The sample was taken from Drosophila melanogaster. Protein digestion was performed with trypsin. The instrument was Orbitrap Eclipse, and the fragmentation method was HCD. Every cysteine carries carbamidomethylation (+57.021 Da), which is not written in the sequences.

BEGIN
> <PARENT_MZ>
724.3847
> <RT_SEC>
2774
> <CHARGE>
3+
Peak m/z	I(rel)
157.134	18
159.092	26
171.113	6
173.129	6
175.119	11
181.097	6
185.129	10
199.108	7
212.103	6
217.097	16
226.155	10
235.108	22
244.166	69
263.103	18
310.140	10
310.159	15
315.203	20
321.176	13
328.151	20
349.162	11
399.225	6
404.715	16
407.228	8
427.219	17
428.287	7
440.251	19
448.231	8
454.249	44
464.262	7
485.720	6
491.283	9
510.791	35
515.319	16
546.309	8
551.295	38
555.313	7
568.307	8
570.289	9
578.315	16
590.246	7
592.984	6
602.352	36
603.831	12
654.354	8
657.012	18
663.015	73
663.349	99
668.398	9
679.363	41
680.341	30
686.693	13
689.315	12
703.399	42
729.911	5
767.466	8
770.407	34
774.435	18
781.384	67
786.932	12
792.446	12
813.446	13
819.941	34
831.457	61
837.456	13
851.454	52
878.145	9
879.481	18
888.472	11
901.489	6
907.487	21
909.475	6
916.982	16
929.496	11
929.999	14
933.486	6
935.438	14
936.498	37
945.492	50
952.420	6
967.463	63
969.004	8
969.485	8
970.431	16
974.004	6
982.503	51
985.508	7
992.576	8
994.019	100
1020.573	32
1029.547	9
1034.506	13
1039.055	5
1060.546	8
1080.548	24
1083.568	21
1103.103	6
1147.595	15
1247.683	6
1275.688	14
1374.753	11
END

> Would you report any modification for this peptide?
None to report.

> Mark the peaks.
157.13 is a2, 159.09 is W immonium, 175.12 is y1, 185.13 is b2, 212.10 is int PGG, 349.16 is int PGGH, 448.23 is int PGGHV, 464.26 is y4, 546.31 is b11²⁺, 551.30 is y5, 663.02 is y18³⁺, 663.35 is y18³⁺ 13C, 680.34 is y6, 686.69 is y19³⁺, 770.41 is y13²⁺, 781.38 is y7, 819.94 is y14²⁺, 888.47 is y15²⁺, 916.98 is y16²⁺, 945.49 is y17²⁺, 967.46 is y8, 985.51 is y18-NH3²⁺, 994.02 is y18²⁺, 1029.55 is y19²⁺, 1080.55 is y9

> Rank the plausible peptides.
1. LAPGGHVGRFVIWTESAFAR: good
Likely co-fragmented peptide: FDPTEVKLVYLRCVGGEVGATSSLAPK, 4+, precursor 724.13. Ions: 244.17 is y2, 263.10 is b2, 315.20 is y3, 428.29 is y4, 515.32 is y5, 590.25 is b5, 602.35 is y6, 689.32 is b6, 703.40 is y7, 774.44 is y8, 831.46 is y9